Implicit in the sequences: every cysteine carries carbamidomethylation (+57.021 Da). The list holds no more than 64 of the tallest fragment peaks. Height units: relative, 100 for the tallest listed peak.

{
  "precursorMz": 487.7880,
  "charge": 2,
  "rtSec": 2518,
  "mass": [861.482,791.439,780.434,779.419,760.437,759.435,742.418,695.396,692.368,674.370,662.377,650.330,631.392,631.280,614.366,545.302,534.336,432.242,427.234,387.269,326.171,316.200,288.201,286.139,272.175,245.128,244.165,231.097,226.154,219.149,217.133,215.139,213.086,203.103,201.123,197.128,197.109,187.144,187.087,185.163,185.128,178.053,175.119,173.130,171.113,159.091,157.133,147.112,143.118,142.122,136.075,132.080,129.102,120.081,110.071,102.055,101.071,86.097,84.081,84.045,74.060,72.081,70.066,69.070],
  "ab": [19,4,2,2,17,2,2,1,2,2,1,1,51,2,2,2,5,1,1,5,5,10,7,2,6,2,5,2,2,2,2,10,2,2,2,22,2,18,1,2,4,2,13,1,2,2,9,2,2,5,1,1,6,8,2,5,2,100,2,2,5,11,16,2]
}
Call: ITEPFVLR
Confidence in the match: high
Modifications: none
Calculated mass: 973.5597 Da
Precursor mass error: +1.8 ppm
Backbone bonds with an ion: 7 of 7
From protein: Formate dehydrogenase alpha subunit (RAM_34510, A0A9R0UC47)
Species: Amycolatopsis mediterranei
Order taken from the database: none
Peaks accounted for:
ion	m/z
immonium P	70.066
immonium V	72.081
immonium T	74.060
immonium E-H2O	84.045
immonium L/I	86.097
immonium E	102.055
immonium F	120.081
y_1	175.119
a_2	187.144
b_2-H2O	197.128
internal-TE-CO	203.103
internal-TE-H2O	213.086
b_2	215.139
internal-PF-CO	217.133
internal-TE	231.097
internal-PF	245.128
y_2	288.201
y_5++	316.200
b_3-H2O	326.171
y_3	387.269
y_4	534.336
y_5-NH3	614.366
y_5	631.392
y_6-H2O	742.418
y_6	760.437
y_7	861.482

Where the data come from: Organism: Amycolatopsis mediterranei S699. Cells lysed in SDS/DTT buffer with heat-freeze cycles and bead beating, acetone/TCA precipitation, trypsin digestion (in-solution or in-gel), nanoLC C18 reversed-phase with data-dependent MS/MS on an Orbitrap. The proteins were cleaved with trypsin. Mass spectrometer: Q Exactive.